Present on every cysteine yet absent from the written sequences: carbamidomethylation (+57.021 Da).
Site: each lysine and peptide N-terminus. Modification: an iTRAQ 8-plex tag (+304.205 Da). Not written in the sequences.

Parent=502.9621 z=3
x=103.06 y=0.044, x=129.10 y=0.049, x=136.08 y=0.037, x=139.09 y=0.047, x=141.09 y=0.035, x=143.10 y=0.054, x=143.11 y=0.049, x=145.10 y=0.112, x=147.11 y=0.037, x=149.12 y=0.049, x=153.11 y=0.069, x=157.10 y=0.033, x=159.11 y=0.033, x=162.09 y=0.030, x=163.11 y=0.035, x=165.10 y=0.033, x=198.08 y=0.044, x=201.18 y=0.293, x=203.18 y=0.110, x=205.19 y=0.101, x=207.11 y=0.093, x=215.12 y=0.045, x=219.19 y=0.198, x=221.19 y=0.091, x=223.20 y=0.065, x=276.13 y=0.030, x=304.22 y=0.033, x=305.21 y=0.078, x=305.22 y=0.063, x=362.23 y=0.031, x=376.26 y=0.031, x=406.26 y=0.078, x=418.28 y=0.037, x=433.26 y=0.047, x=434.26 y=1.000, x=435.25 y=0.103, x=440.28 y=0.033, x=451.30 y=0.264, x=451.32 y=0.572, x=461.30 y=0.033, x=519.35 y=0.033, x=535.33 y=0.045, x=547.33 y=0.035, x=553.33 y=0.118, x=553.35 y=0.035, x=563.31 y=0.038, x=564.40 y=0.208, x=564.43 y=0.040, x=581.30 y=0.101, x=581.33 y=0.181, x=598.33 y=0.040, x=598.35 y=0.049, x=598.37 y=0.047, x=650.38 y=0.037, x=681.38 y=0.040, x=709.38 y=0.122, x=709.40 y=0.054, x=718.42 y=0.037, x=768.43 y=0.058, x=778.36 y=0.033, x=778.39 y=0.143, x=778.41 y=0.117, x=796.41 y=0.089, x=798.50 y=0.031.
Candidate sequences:
1. EFQSFLK	0.99
Mods: only the fixed ones | Share of listed intensity explained: 44% | Cleavages seen: 6 of 6 | From protein: Multimerin 1 (MMRN1, A0ABI7XW06) | Order taken from the database: none
Identified fragments: y1 (451.32), y2 (564.40), y4 (798.50), b1 (434.26), b2 (581.33), b3 (709.38), b4 (796.41), b2-H2O (563.31), b4-H2O (778.41), a1 (406.26), a2 (553.33), a3 (681.38), internal-FQ (276.13)

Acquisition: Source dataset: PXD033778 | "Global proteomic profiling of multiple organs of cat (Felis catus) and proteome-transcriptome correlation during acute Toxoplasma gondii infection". Sample organism: Felis catus. Conditions of this sample: time: 7 days post-infection. The protein sample was treated with trypsin for digestion. Analysis was carried out on TripleTOF 5600.